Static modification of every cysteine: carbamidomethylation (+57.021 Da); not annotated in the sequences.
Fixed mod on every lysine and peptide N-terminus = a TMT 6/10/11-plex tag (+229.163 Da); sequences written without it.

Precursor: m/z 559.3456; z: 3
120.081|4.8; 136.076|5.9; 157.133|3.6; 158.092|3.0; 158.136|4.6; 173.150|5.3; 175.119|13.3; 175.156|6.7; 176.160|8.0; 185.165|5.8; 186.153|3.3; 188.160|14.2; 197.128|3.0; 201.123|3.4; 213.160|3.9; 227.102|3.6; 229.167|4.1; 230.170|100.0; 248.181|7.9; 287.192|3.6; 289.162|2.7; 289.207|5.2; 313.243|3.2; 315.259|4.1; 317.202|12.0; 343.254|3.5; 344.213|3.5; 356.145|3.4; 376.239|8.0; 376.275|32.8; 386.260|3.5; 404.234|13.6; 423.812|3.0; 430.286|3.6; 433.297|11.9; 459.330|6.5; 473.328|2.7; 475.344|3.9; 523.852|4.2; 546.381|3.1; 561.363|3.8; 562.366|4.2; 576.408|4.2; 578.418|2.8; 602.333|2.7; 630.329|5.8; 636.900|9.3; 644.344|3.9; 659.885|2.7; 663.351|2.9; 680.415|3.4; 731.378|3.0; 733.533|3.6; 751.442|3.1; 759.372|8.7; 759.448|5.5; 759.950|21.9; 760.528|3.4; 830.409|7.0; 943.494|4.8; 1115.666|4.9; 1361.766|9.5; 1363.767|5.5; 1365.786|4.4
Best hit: SSPEEALKK (prob. 0.99)
Modified residues: only the fixed ones
Formula: C66[13C]12H133N14[15N]3O22
Calculated monoisotopic mass: 1675.0125 Da
Precursor mass error: +1.5 ppm
Bonds covered: 7 of 8
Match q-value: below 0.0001
From protein: Anamorsin (Ciapin1, Q8WTY4)
Taxon: Mus musculus
Precursor neutral mass: 1675.015 Da
Residues the ladder does not order: P3-E4
Interpreted peaks:
376.275: y1 +K
733.533: y2 +K
423.812: y3²⁺ +L
459.330: y4²⁺ +A
523.852: y5²⁺ +E
636.900: y7²⁺ +PE
680.415: y8²⁺ +S
317.202: b1 +S
404.234: b2 +S
630.329: b4 +PE
759.372: b5 +E
830.409: b6 +A
943.494: b7 +L
289.207: a1
376.239: a2
602.333: a4
731.378: a5
356.145: internal PEE
230.170: whole tag

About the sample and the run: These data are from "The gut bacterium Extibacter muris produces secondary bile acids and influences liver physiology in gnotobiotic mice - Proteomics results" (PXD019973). The sample originates from Mus musculus. Conditions of this sample: material: liver. Proteins were cut into peptides with trypsin. Spectra were acquired on Q Exactive HF.